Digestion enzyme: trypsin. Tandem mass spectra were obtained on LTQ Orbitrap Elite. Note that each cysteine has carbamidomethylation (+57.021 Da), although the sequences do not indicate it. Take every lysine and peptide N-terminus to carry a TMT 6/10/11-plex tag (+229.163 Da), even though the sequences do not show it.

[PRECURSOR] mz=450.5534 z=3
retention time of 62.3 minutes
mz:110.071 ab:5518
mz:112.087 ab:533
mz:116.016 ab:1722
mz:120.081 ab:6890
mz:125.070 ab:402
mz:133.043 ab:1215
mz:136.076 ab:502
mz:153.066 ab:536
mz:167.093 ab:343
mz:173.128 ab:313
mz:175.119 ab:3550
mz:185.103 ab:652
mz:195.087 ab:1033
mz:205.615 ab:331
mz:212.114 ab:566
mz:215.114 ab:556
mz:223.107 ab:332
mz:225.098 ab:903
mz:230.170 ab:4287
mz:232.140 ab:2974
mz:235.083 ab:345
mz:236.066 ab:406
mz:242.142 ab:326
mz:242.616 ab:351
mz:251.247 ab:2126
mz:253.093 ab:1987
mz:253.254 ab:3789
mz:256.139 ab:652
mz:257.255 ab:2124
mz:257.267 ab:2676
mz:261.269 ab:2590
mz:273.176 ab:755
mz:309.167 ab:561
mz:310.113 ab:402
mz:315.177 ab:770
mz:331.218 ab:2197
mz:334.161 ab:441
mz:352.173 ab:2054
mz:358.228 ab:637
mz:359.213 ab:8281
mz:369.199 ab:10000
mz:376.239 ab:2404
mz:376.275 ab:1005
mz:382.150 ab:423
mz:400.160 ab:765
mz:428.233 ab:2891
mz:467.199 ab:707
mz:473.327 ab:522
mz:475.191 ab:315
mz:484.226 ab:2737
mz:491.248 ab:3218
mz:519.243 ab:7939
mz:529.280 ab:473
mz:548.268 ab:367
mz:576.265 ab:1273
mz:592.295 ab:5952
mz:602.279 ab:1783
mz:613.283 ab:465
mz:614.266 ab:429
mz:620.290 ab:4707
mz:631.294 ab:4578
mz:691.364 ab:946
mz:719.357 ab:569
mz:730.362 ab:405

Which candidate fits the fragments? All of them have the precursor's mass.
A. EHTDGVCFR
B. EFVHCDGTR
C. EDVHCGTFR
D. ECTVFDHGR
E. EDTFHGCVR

Best fit: D
Matched b and y ions: 2 for A, 2 for B, 2 for C, 12 for D and 3 for E.

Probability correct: 99%
Assignments: H immonium = 110.071, R-17 immonium = 112.087, F immonium = 120.081, C(cam) immonium = 133.043, HG-28 internal = 167.093, y1 = 175.119, y3(2+) = 185.103, HG internal = 195.087, y2-17 = 215.114, DH-28 internal = 225.098, intact tag = 230.170, y2 = 232.140, y4(2+) = 242.616, DH internal = 253.093, DHG internal = 310.113, a1 = 331.218, y3-17 = 352.173, b1 = 359.213, y3 = 369.199, FDH internal = 400.160, y4-17 = 467.199, y4 = 484.226, a2 = 491.248, b2 = 519.243, a3 = 592.295, b3-18 = 602.279, y5-18 = 613.283, y5-17 = 614.266, b3 = 620.290, y5 = 631.294, a4 = 691.364, b4 = 719.357, y6 = 730.362